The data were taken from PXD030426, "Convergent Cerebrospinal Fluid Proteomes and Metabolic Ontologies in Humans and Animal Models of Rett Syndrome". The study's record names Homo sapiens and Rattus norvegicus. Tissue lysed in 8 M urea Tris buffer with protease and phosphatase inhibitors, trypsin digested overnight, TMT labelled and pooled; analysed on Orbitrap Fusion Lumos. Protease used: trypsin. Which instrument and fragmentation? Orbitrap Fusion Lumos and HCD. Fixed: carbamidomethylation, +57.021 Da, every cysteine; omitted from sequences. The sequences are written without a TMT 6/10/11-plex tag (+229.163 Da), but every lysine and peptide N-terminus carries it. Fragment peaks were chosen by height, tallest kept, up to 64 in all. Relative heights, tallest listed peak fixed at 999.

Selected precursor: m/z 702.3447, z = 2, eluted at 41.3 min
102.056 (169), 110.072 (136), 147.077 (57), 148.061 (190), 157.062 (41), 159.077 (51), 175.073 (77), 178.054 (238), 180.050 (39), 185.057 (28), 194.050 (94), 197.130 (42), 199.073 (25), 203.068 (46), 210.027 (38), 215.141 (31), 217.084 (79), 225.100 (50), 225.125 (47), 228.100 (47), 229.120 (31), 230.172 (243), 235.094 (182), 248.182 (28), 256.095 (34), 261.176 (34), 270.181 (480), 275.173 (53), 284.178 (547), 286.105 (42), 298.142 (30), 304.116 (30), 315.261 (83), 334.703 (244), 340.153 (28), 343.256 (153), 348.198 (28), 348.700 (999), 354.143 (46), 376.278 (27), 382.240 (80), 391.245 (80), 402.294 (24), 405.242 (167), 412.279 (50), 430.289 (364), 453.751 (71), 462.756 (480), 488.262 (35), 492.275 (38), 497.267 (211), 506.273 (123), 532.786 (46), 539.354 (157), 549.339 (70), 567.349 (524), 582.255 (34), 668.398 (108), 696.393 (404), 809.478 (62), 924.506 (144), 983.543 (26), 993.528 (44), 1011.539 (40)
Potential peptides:
1. ISHELDSASSE: 99%
Modified residues: only the fixed ones
Monoisotopic mass: 1402.6779 Da
Explained intensity: 58%
Protein: Osteopontin (SPP1, P10451)
Protein positions: 302-312
Protein's organism: Homo sapiens
Measured neutral mass: 1402.675 Da
Peak identities: 102.056 [E immonium], 110.072 [H immonium], 147.077 [internal-SS-CO], 148.061 [y(1)], 157.062 [internal-SS-H2O], 159.077 [internal-SA], 175.073 [internal-SS], 185.057 [internal-DS-H2O], 203.068 [internal-DS], 217.084 [y(2)-H2O], 225.100 [internal-SH], 229.120 [internal-LD], 230.172 [intact tag], 235.094 [y(2)], 304.116 [y(3)-H2O], 315.261 [a(1)], 343.256 [b(1)], 354.143 [internal-SHE], 402.294 [a(2)], 405.242 [b(5)^2], 412.279 [b(2)-H2O], 430.289 [b(2)], 453.751 [b(6)-H2O^2], 462.756 [b(6)^2], 497.267 [b(7)-H2O^2], 506.273 [b(7)^2], 532.786 [b(8)-H2O^2], 539.354 [a(3)], 549.339 [b(3)-H2O], 567.349 [b(3)], 668.398 [a(4)], 696.393 [b(4)], 809.478 [b(5)], 924.506 [b(6)], 983.543 [a(7)], 993.528 [b(7)-H2O], 1011.539 [b(7)]